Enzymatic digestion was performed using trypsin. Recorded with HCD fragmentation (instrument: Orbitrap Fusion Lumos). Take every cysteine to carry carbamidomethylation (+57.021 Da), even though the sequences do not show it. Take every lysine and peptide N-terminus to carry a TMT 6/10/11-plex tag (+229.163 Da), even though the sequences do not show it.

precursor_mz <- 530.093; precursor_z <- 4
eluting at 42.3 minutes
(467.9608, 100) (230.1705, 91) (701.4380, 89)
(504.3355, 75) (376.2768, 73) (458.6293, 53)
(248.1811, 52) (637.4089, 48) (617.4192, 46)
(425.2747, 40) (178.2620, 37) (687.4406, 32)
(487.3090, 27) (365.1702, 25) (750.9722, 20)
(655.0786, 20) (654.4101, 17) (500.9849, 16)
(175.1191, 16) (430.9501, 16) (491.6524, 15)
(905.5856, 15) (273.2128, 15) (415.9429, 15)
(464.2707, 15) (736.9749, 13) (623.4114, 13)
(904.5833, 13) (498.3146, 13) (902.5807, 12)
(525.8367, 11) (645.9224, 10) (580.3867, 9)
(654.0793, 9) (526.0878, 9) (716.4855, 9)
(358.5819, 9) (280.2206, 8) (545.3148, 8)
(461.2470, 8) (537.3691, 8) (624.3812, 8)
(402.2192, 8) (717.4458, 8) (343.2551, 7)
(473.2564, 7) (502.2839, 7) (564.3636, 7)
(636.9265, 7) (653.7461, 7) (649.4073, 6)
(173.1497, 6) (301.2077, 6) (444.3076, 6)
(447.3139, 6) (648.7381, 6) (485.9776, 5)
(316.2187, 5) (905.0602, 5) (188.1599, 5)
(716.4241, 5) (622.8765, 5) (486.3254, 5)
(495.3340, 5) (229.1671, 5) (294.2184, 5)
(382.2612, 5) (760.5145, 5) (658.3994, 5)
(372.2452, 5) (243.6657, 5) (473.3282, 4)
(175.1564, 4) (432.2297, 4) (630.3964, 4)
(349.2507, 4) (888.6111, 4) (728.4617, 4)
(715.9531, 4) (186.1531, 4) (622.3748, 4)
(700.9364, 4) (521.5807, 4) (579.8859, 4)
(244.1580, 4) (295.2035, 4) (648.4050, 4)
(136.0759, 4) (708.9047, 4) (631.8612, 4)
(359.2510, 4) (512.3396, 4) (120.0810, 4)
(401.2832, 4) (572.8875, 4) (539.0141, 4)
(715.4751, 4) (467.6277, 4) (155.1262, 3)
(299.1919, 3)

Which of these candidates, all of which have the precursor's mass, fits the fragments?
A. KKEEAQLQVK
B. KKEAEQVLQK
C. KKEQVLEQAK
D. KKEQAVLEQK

Answer: B

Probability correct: 0.99
Interpreted peaks: 230.17 -> cleaved tag, 244.16 -> y2-NH3++, 294.22 -> b1++, 358.58 -> b3+++, 359.25 -> y1-NH3+, 376.28 -> y1+, 382.26 -> b4+++, 425.27 -> b5+++, 467.96 -> b6+++, 486.33 -> y2-H2O+, 487.31 -> y2-NH3+, 500.98 -> b7+++, 504.34 -> y2+, 525.84 -> precursor-NH3++++, 526.09 -> precursor-NH3++++ isotope, 537.37 -> b3++, 572.89 -> b4++, 617.42 -> y3+, 637.41 -> b5++, 701.44 -> b6++, 716.49 -> y4+, 750.97 -> b7++